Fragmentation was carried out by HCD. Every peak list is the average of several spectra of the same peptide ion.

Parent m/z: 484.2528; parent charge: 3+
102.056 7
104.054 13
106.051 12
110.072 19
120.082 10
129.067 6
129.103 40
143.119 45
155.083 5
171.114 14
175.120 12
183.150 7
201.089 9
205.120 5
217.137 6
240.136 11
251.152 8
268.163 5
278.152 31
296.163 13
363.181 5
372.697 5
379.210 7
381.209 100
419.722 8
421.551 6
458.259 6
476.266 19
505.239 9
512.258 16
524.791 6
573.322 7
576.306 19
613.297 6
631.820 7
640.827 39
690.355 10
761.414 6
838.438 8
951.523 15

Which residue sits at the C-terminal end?
Residue: arginine (R).

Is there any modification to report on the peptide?
No, nothing to report.

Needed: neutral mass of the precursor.
1449.737 Da, from (m/z − 1.00728) × 3.

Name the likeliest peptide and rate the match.
AVEKFDPERGFR [90%]

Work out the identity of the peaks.
381.209,y(6)^2
143.119,a(2)
640.827,y(10)^2
576.306,y(9)^2
512.258,y(8)^2
171.114,b(2)
175.120,y(1)
690.355,b(6)
120.082,Imm-F
102.056,Imm-E
631.820,y(10)-H2O^2
379.210,y(3)
761.414,y(6)
372.697,y(6)-NH3^2
268.163,y(4)^2

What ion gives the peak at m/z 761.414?
At m/z 761.414: y(6), corresponding to the last 6 residues (PERGFR), charge 1+.

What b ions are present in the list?
b2 and b6.

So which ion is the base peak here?
m/z 381.209 = y(6)^2; the last 6 residues (PERGFR), charge 2+.

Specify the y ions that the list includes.
y1, y3, y4, y6, y8, y9 and y10.